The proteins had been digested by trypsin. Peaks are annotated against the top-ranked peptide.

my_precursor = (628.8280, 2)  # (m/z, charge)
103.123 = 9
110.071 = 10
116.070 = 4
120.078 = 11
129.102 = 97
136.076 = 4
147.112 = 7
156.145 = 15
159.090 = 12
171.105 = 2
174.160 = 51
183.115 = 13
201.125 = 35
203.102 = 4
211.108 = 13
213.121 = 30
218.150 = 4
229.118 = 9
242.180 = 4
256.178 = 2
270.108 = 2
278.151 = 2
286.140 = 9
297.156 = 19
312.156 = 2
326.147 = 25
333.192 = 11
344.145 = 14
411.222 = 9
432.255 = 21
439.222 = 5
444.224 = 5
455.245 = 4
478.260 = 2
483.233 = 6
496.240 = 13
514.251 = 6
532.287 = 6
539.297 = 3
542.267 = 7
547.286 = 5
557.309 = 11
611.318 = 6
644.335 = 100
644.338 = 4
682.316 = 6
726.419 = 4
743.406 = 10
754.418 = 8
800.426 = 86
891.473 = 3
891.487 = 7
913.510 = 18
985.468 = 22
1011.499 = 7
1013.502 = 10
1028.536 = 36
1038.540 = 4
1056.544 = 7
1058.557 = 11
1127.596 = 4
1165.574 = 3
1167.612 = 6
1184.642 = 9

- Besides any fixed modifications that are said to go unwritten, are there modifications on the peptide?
  No, nothing to report.

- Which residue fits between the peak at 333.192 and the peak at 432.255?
  The spacing of 99.063 matches valine (V), whose residue mass is 99.068.

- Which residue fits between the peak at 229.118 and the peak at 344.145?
  Peak-to-peak difference 115.027; matches aspartate (D), residue mass 115.027.

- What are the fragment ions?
  a2 201.13 | b2-H2O 211.11 | b2 229.12 | DIG internal 286.14 | VPD internal 312.16 | y3 333.19 | b3 344.15 | VPDV internal 411.22 | y4 432.26 | b4-H2O 439.22 | b5-H2O 496.24 | b5 514.25 | y5 547.29 | y6 644.34 | y7 743.41 | y8 800.43 | y9 913.51 | y10 1028.54 | y11 1127.60

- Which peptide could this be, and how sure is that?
  EVDIGVPDVTGR, probability 0.99

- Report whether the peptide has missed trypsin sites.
  None.